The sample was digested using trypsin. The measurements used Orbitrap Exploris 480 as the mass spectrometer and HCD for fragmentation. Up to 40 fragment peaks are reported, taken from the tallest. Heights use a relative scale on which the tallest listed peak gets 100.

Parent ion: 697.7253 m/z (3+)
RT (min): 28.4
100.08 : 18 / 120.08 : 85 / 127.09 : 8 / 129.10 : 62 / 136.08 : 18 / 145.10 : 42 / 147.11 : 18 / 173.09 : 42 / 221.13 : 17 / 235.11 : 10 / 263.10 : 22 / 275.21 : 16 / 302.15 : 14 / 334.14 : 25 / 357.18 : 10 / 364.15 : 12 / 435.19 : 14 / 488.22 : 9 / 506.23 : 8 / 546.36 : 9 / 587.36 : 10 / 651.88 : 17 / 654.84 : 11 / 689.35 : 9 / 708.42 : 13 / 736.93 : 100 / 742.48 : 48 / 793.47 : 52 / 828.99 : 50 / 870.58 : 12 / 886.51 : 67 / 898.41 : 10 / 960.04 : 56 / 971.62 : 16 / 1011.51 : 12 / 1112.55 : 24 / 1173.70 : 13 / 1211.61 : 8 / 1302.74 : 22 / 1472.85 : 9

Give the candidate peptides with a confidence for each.
ATFDALGIEW[Oxidation]TKPVGTIKK
How sure: probable

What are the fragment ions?
736.93 (y13++) | 120.08 (F immonium) | 886.51 (y16++) | 129.10 (y1-H2O) | 960.04 (y17++) | 793.47 (y14++) | 828.99 (y15++) | 742.48 (y7) | 145.10 (a2) | 173.09 (b2) | 334.14 (int FDA) | 1302.74 (y11) | 263.10 (int FD) | 147.11 (y1) | 651.88 (y11++) | 971.62 (y9) | 275.21 (y2) | 302.15 (b3-H2O) | 435.19 (b4) | 1173.70 (y10) | 708.42 (y12++) | 364.15 (int TFD) | 870.58 (y8) | 235.11 (int FD-CO) | 357.18 (int DALG) | 488.22 (b5-H2O) | 1472.85 (y13) | 546.36 (y5) | 506.23 (b5)

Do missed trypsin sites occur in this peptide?
1, after K18.